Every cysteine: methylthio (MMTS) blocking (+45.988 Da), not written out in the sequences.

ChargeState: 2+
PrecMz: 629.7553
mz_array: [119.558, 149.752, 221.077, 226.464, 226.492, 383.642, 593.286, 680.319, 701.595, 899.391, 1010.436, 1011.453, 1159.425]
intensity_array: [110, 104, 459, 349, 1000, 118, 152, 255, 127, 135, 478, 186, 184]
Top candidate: VCSDQSSGSGTGK (probable, 90%)
PTMs: only the fixed ones
Elemental formula: C46H79N15O22S2
Calculated monoisotopic mass: 1257.4966 Da
Precursor error: -0.4 ppm
Intensity explained: 42%
Neutral mass: 1257.496 Da
Order taken from the database: S3-Q5, S7-K13
Fragment ions:
221.077: a2
593.286: y7
680.319: y8
1010.436: y11
1159.425: y12

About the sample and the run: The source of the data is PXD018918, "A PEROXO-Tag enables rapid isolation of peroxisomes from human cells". Sample species: Homo sapiens. The study introduces a peroxisome-targeted 3XHA epitope tag (PEROXO-Tag) and an anti-HA immunoprecipitation workflow for rapid isolation of peroxisomes from HEK293T cells, characterised by proteomics. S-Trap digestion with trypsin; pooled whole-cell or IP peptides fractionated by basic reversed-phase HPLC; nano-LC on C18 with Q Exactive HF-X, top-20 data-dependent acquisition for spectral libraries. The protein sample was treated with trypsin for digestion. Instrument = Q Exactive HF-X.